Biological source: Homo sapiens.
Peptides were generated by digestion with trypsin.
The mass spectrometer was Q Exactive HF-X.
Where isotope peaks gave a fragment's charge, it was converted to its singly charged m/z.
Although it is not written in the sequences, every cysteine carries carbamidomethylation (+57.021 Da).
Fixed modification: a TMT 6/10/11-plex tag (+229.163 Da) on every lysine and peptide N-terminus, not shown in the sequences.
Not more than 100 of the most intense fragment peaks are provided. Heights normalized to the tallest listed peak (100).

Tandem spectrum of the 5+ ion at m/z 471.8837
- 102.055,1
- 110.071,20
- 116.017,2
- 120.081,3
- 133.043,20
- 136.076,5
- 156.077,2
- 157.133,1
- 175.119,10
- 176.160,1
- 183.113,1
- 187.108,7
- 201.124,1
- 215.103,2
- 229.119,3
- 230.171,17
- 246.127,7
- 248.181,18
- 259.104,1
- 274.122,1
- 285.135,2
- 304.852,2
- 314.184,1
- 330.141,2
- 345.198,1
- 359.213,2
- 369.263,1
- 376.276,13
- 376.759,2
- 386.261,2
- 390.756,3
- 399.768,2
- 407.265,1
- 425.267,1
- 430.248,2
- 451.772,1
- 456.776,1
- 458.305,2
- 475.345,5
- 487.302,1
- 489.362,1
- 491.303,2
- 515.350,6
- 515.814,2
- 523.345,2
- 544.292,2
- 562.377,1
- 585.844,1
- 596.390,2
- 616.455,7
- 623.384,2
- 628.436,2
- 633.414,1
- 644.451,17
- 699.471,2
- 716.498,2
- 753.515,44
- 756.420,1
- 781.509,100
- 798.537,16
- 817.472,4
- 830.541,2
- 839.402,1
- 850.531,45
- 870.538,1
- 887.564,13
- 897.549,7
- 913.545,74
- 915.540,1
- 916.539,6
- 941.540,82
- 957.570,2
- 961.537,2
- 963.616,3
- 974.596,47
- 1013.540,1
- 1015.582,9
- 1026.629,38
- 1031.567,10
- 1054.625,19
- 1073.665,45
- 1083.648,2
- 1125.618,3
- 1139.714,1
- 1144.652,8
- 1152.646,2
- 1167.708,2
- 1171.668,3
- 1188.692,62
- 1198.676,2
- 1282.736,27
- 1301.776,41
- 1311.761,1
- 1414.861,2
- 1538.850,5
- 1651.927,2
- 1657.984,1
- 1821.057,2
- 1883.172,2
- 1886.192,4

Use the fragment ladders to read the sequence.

The 5+ precursor ion, m/z 471.8837, has neutral mass 2354.382 Da.

y series, read from the C-terminus, beginning at water plus a proton (19.018):
y1 175.119: +156.101 = R
y 716.498: +541.379 = an unassigned stretch
y 830.541: +114.043 = N
y 887.564: +57.023 = G
y 974.596: +87.032 = S
y 1073.665: +99.069 = V
y 1188.692: +115.027 = D
y 1301.776: +113.084 = L/I
y 1414.861: +113.085 = L/I
Beyond the last y ion, up to the whole peptide (MH+): 940.53 = an unassigned stretch

b ladder, starting at 1.007 for a proton, read from the N-terminus:
b2 644.451: +643.444 = possibly G + K(+229.16), after taking off the terminal +229.16 (order not shown)
b3 781.509: +137.058 = H
b4 941.540: +160.031 = C(+57.02)
b5 1054.625: +113.085 = L/I
b6 1167.708: +113.083 = L/I
b7 1282.736: +115.028 = D

Partial sequence: [643.444]HCLLDVSGN[541.379]R. L stands for leucine or isoleucine, which have the same mass.

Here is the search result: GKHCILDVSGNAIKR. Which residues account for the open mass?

[+229.1629]-GK[+229.1629] accounts for the 643.444 gap (calc. 643.442).
AIK[+229.1629] accounts for the 541.379 gap (calc. 541.379).
Calculated mass 2354.383 Da; observed 2354.382 Da.

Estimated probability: 0.99
Annotated peaks:
ion	m/z
y1 +R	175.119
y4 +AIK	716.498
y5 +N	830.541
y6 +G	887.564
y7 +S	974.596
y8 +V	1073.665
y9 +D	1188.692
y10 +L	1301.776
y11 +I	1414.861
b2 +GK	644.451
b3 +H	781.509
b4 +C	941.540
b5 +I	1054.625
b6 +L	1167.708
b7 +D	1282.736
y2-NH3	515.350
y3-NH3	628.436
y4-NH3	699.471
y5-NH3++	407.265
y6-NH3	870.538
y7-NH3	957.570
y9-NH3	1171.668
y9-H2O++	585.844
a2	616.455
a3	753.515
a4	913.545
a5	1026.629
a6	1139.714
int VS	187.108
int LD-CO	201.124
int DV	215.103
int LD	229.119
int CI-CO	246.127
int SGN	259.104
int CI	274.122
int SGNA	330.141
immonium H	110.071
immonium C(cam)	133.043
tag ion	230.171